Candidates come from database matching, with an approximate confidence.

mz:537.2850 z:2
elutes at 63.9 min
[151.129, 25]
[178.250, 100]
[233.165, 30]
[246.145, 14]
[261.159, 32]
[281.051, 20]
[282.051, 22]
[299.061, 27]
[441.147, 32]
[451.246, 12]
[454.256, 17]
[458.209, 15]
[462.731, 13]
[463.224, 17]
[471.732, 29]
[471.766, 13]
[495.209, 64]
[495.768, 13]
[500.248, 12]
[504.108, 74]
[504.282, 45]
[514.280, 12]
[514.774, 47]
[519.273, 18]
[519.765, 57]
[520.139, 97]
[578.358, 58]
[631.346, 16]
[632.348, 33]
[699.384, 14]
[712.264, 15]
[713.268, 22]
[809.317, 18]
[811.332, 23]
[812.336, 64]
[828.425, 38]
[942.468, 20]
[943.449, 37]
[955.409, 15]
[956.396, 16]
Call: SLLHFTENL
Confidence in the match: 90%
Modified residues: none; Chemical formula: C49H76N12O15; Calculated mass: 1072.5553 Da; Mass error: +0.1 ppm; Matched intensity: 12%; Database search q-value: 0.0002; From protein: N-acetyltransferase ESCO2 (ESCO2, Q56NI9); Residues: 18-26; Precursor neutral mass: 1072.555 Da; Residues the ladder does not order: S1-T6
Ions assigned: y2 (246.145), b8-H2O^2 (462.731), b8-NH3^2 (463.224), b8^2 (471.732), b6 (699.384), b7 (828.425), b8 (942.468)

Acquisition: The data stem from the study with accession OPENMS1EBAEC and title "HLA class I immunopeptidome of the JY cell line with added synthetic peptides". The biological source of the sample is Homo sapiens. Sample conditions: strain: JY cell line. Enzyme: none (no digestion step). Fragmentation by CID.